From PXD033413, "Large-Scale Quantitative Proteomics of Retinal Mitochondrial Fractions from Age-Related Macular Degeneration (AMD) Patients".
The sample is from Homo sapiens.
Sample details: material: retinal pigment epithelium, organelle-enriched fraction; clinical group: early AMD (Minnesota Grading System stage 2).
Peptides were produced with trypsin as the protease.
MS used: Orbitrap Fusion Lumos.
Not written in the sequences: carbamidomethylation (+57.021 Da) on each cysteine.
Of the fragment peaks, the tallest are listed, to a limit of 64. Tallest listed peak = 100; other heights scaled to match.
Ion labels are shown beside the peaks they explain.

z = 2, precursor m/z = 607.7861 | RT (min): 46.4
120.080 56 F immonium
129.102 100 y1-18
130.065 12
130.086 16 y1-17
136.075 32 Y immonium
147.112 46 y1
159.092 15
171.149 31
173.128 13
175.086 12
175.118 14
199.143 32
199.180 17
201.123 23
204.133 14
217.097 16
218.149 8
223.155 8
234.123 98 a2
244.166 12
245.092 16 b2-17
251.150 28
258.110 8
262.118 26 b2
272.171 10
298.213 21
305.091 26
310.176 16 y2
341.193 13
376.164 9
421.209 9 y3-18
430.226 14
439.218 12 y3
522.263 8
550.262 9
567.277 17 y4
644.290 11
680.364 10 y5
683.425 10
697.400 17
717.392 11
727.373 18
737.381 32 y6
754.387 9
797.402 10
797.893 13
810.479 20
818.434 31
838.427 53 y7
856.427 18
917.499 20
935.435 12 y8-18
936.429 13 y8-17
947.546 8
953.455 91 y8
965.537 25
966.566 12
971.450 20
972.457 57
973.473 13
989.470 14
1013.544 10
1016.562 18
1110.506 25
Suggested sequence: NFDTGLQEYK
Assignment confidence: confident
Modifications: none | Molecular formula: C54H79N13O19 | Backbone bonds with an ion: 8 of 9 | Protein's organism: Homo sapiens | Measured neutral mass: 1213.558 Da | Order not fixed by the main ion series: N1-F2